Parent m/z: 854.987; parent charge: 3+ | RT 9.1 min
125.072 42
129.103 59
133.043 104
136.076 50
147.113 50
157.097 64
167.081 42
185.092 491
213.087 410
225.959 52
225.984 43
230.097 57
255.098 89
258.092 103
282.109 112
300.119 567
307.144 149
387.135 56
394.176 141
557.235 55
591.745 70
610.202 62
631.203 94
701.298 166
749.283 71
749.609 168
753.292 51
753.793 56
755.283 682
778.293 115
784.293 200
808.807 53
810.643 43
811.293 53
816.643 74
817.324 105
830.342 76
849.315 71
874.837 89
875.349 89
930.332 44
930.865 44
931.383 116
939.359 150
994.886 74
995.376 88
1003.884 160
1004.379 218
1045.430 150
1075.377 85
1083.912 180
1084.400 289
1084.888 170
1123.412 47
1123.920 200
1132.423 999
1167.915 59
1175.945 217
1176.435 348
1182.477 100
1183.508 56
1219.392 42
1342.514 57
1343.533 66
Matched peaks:
* 147.113 = y(1)
* 307.144 = y(2)
* 394.176 = y(3)
* 557.235 = y(4)
* 701.298 = y(6)
* 830.342 = y(7)
* 931.383 = y(8)
* 1045.430 = y(9)
* 1182.477 = y(10)
* 591.745 = y(10)++
* 1342.514 = y(11)
* 753.292 = y(12)++
* 817.324 = y(13)++
* 874.837 = y(14)++
* 939.359 = y(15)++
* 1003.884 = y(16)++
* 1132.423 = y(18)++
* 755.283 = y(18)+++
* 1175.945 = y(19)++
* 784.293 = y(19)+++
* 816.643 = y(20)+++
* 213.087 = b(2)
* 300.119 = b(3)
* 129.103 = y(1)-H2O
* 808.807 = y(13)-NH3++
* 994.886 = y(16)-H2O++
* 995.376 = y(16)-NH3++
* 1075.377 = y(17)-NH3++
* 1123.412 = y(18)-H2O++
* 1123.920 = y(18)-NH3++
* 282.109 = b(3)-H2O
* 185.092 = a(2)
* 849.315 = prec-NH3+++
* 230.097 = int PC(cam)-CO
* 258.092 = int PC(cam)
* 387.135 = int PC(cam)E
* 631.203 = int PC(cam)EED
* 133.043 = C(cam) immonium
* 136.076 = Y immonium
* 753.793 = y(12)++ isotope
* 1004.379 = y(16)++ isotope
Top candidate: DPSPC(cam)EEDQYC(cam)HNTEGSYSC(cam)K
Match confidence: high, 99%
Modified residues: carbamidomethylation on C5, carbamidomethylation on C11 and carbamidomethylation on C20
Share of listed intensity explained: 75%
Backbone bonds with an ion: 18 of 20
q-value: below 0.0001

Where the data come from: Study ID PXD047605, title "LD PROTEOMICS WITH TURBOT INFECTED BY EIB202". Organism(s): Scophthalmus maximus. The sample was digested using trypsin. Data were collected with HCD fragmentation on Q Exactive HF.